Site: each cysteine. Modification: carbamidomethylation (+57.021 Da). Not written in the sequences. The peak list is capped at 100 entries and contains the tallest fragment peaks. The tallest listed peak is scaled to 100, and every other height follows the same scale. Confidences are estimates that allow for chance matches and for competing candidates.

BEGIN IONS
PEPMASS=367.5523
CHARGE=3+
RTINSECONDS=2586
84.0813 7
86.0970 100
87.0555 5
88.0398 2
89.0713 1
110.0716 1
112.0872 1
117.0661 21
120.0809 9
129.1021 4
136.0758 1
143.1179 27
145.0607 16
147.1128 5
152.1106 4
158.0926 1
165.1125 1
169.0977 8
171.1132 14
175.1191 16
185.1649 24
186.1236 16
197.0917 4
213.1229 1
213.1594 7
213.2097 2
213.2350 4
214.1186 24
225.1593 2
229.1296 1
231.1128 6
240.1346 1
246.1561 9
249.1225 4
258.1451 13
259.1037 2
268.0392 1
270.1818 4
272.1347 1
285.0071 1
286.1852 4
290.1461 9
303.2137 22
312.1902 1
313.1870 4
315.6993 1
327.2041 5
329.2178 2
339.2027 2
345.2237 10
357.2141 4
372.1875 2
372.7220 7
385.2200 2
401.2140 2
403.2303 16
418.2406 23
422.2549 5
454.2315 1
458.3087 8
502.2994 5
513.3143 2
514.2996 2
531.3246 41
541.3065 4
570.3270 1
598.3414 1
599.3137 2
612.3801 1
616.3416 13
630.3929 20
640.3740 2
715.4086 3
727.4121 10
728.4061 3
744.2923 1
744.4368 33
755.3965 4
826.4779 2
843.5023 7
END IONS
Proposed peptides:
  SGLVNVLDRK | high, 99%
PTMs: none
Formula: C47H85N15O15
Monoisotopic mass: 1099.6350 Da
Explained intensity: 76%
Cleavages seen: 8 of 9
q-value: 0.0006
Protein: C-type lectin domain-containing protein (DPMN_100969, A0A9D4R7X0)
Position in protein: 20-29
Precursor neutral mass: 1099.635 Da
Termini: one end was not made by the enzyme
Stretches of unproven order: S1-G2
What each peak is: 84.0813 (immonium K-NH3); 86.0970 (immonium L/I); 87.0555 (immonium N); 88.0398 (immonium D); 112.0872 (immonium R-NH3); 117.0661 (a2); 129.1021 (y1-H2O); 143.1179 (GL-CO internal); 145.0607 (b2); 147.1128 (y1); 152.1106 (y2^2); 171.1132 (GL internal); 185.1649 (LV-CO internal); 186.1236 (VN-CO internal); 213.1594 (LV internal); 214.1186 (VN internal); 240.1346 (b3-H2O); 258.1451 (b3); 270.1818 (GLV internal); 272.1347 (DR internal); 286.1852 (y2-NH3); 303.2137 (y2); 313.1870 (VNV internal); 315.6993 (y5^2); 327.2041 (LVN internal); 329.2178 (a4); 339.2027 (b4-H2O); 357.2141 (b4); 372.7220 (y6^2); 385.2200 (LDR internal); 401.2140 (y3-NH3); 418.2406 (y3); 422.2549 (y7^2); 454.2315 (b5-NH3); 513.3143 (y4-H2O); 514.2996 (y4-NH3); 531.3246 (y4); 570.3270 (b6); 612.3801 (y5-H2O); 630.3929 (y5); 727.4121 (y6-NH3); 744.4368 (y6); 826.4779 (y7-NH3); 843.5023 (y7)

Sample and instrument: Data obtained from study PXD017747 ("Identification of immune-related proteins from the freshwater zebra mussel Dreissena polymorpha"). The sample was sourced from Dreissena polymorpha. Proteins were proteolysed with trypsin. Mass spectrometer used: Q Exactive HF.